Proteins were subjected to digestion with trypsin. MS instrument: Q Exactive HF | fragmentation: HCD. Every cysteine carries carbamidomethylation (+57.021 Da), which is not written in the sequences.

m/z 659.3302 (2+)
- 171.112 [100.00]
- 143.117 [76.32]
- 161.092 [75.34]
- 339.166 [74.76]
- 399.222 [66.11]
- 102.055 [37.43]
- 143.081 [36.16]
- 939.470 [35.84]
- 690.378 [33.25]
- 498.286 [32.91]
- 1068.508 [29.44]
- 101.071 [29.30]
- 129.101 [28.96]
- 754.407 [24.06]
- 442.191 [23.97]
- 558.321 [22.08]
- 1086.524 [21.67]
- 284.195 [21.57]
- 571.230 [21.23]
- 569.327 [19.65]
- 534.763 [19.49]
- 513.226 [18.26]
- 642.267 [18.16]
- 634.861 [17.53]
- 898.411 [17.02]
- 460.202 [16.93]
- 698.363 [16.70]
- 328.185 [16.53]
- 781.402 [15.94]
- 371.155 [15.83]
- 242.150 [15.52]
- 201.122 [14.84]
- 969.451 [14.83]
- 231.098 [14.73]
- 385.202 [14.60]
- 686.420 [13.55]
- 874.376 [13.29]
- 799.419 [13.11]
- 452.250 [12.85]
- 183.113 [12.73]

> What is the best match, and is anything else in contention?
AVLDVAETGTEAAA
How sure: very high, 99%

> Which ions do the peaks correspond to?
161.092 (y2); 171.112 (b2); 284.195 (b3); 399.222 (b4); 498.286 (b5); 569.327 (b6); 698.363 (b7); 799.419 (b8); 1086.524 (b11); 143.081 (y2-H2O); 781.402 (b8-H2O); 939.470 (b10-H2O); 1068.508 (b11-H2O); 143.117 (a2); 231.098 (int ET); 328.185 (int VLD); 102.055 (imm E)

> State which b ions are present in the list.
b2, b3, b4, b5, b6, b7, b8 and b11.